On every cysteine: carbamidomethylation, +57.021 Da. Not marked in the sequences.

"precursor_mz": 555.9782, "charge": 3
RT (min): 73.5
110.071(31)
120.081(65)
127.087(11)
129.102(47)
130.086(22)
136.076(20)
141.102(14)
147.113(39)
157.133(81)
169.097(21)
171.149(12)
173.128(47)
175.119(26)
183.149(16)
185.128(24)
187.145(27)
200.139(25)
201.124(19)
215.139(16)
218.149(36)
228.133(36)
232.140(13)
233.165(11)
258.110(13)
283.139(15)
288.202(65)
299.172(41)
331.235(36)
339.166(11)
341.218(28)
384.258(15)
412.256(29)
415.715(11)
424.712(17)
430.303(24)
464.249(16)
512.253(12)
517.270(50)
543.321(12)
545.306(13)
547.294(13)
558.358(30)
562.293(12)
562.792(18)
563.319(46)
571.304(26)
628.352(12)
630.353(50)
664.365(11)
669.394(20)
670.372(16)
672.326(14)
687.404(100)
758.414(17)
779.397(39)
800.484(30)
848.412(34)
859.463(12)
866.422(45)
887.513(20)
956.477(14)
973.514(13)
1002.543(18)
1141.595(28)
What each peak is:
m/z 175.12: y1 +R
m/z 288.20: y2 +I
m/z 517.27: y4 +ND
m/z 630.35: y5 +I
m/z 758.41: y6 +Q
m/z 859.46: y7 +T
m/z 973.51: y8 +N
m/z 1141.60: y10 +PA
m/z 571.30: y10^2
m/z 185.13: b2 +AI
m/z 299.17: b3 +N
m/z 412.26: b4 +L
m/z 956.48: y8-NH3
m/z 562.29: y10-H2O^2
m/z 562.79: y10-NH3^2
m/z 157.13: a2
m/z 384.26: a4
m/z 283.14: int PAN
m/z 341.22: int INL
Suggested sequence: AINLLPANTQINDIR [secure, 99%]
Formula: C72H124N22O23
Monoisotopic mass: 1664.9210 Da
Precursor error: -4.9 ppm
Cleavages seen: 11 of 14
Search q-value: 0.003
Measured neutral mass: 1664.913 Da
Residues whose order the peaks leave open: A1-I2, P6-A7, N12-D13

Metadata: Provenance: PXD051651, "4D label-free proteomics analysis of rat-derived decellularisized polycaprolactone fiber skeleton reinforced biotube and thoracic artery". The sample comes from Rattus norvegicus. Recorded for this sample: material: decellularized polycaprolactone fiber reinforced biotube. Peptides were produced with trypsin as the protease. Acquired on Orbitrap Fusion with HCD.